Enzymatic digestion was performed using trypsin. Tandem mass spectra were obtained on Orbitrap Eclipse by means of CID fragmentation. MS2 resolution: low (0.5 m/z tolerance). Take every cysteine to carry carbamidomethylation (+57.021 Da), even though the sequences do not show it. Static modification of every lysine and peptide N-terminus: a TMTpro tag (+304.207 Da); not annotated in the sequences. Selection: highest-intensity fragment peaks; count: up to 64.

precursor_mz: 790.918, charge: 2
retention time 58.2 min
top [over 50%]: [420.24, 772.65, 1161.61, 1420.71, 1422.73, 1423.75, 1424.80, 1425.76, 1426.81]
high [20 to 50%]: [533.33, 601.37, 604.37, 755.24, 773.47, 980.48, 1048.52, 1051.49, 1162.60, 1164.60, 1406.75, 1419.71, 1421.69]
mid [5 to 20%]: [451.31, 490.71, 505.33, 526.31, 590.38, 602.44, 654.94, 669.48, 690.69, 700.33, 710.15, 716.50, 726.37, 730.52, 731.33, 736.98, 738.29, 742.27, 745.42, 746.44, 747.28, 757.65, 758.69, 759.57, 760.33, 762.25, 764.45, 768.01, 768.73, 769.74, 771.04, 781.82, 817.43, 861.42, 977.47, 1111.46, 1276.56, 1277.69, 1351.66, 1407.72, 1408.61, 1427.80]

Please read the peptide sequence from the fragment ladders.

At charge 2+, a precursor m/z of 790.918 gives a neutral mass of 1579.821 Da.

We read the y series from the C-terminus, starting from water plus a proton (19.018):
y ion 601.37: +582.35 = a gap (residues unknown)
y ion 730.52: +129.15 = E
y ion 817.43: +86.91 = S
y ion 977.47: +160.04 = C(+57.02)
y ion 1048.52: +71.05 = A
y ion 1161.61: +113.09 = L/I
From: last y ion; to: whole peptide (MH+); difference: 419.22 = D with the terminal +304.21

The b ions, taken from the N-terminus, build up from a proton (1.007):
b1 420.24: +419.23 = D with the terminal +304.21
b2 533.33: +113.09 = L/I
b3 604.37: +71.04 = A
b4 764.45: +160.08 = C(+57.02)
b6 980.48: +216.03 = tentatively D + T, or E + S, order unknown
b7 1051.49: +71.01 = A
b8 1164.60: +113.11 = L/I
b9 1277.69: +113.09 = L/I
b10 1406.75: +129.06 = E
Last b -> MH+ - H2O (whole peptide): 156.07 = R

So the match is DIACSEALLER, and its mass works out to 1579.820 Da. These steps cannot tell L from I.

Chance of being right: 0.99
Labelled peaks:
420.24 → b1
505.33 → a2
533.33 → b2
601.37 → y5
602.44 → y5 isotope
604.37 → b3
730.52 → y6
764.45 → b4
781.82 → precursor-H2O++
817.43 → y7
977.47 → y8
980.48 → b6
1048.52 → y9
1051.49 → b7
1161.61 → y10
1162.60 → y10 isotope
1164.60 → b8
1277.69 → b9
1406.75 → b10
1407.72 → b10 isotope